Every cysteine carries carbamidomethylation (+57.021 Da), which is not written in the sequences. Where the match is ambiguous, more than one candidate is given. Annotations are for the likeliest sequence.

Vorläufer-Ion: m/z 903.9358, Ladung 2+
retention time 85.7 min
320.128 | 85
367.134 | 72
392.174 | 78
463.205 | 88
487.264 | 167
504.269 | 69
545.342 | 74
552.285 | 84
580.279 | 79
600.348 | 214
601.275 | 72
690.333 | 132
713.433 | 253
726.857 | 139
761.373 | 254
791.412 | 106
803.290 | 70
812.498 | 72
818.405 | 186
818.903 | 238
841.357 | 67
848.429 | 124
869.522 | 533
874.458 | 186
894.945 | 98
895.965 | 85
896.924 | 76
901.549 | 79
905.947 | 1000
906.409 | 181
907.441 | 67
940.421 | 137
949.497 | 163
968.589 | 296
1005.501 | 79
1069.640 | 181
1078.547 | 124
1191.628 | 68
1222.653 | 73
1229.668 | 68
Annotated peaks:
504.27  y4
949.50  y8
1078.55  y9 +E
1191.63  y10 +L
818.41  y14²⁺
761.37  y13-NH3²⁺
818.90  y14²⁺ isotope
Best hit: GNPDMTLEGFIQEVEK
Confidence: strong
Could also be: none
Modifications: none | Chemical formula: C78H123N19O28S | Calculated mass: 1805.8506 Da | Precursor mass error: +3.6 ppm | Cleavages seen: 5 of 15 | Precursor neutral mass: 1805.857 Da | Stretches of unproven order: G1-N2, P3-T6, G9-Q12, E13-K16

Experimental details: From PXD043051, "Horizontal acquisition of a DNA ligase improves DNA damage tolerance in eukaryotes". Organism of origin: Adineta vaga. The sample: material: whole animal soluble protein extract. Digested with trypsin. Which instrument? timsTOF Pro.